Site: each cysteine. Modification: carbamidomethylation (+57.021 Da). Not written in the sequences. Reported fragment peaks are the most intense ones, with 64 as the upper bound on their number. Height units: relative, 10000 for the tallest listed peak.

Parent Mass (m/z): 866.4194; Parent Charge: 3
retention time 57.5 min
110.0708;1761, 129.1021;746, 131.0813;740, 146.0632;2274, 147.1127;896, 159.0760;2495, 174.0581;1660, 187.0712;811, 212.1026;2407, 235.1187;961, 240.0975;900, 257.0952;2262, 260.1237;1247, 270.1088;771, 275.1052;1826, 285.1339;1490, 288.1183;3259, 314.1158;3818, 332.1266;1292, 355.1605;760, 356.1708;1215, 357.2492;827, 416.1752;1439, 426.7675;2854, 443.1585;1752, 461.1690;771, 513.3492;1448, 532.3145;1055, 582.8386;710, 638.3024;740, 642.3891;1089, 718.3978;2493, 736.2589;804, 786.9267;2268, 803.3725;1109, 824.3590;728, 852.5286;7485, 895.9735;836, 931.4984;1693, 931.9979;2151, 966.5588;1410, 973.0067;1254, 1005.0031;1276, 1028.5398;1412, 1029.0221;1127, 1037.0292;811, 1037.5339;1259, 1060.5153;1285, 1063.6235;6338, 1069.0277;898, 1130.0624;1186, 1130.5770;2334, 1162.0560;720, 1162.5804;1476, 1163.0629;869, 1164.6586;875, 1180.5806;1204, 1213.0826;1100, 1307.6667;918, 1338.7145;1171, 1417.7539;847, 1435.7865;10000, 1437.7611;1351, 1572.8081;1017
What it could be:
1. (ac)-MTGEQM(ox)AAFHPSSTPNPLERPIK: almost certain
Mods: acetylation on the N-terminus and oxidation on M6; Formula: C112H177N31O36S2; Explained intensity: 72%; Backbone bonds with an ion: 15 of 22; Observed mass: 2596.236 Da
What each peak is: 1435.7865 (y13) | 852.5286 (y7) | 1063.6235 (y9) | 314.1158 (b3-H2O) | 288.1183 (TGE internal) | 426.7675 (y7++) | 159.0760 (TG internal) | 718.3978 (y13++) | 212.1026 (PN internal) | 146.0632 (a1) | 786.9267 (y14++) | 257.0952 (b2-H2O) | 931.9979 (y17++ isotope) | 275.1052 (b2) | 110.0708 (immonium H) | 443.1585 (b4-H2O) | 931.4984 (y17++) | 174.0581 (b1) | 285.1339 (FH internal) | 513.3492 (y4) | 416.1752 (TGEQ internal) | 332.1266 (b3) | 356.1708 (AFH internal) | 642.3891 (y5) | 532.3145 (y9++) | 235.1187 (HP internal) | 147.1127 (y1) | 1164.6586 (y10) | 895.9735 (y16++) | 357.2492 (y3) | 187.0712 (GE internal) | 736.2589 (b6) | 270.1088 (TGE-H2O internal) | 461.1690 (b4) | 129.1021 (y1-H2O) | 131.0813 (TG-CO internal) | 582.8386 (y10++)

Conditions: The sample originates from Homo sapiens. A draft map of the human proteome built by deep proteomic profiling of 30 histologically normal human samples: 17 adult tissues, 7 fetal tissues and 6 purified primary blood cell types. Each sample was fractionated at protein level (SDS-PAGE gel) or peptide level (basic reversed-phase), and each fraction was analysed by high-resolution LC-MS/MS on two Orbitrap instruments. Fragmentation method: HCD.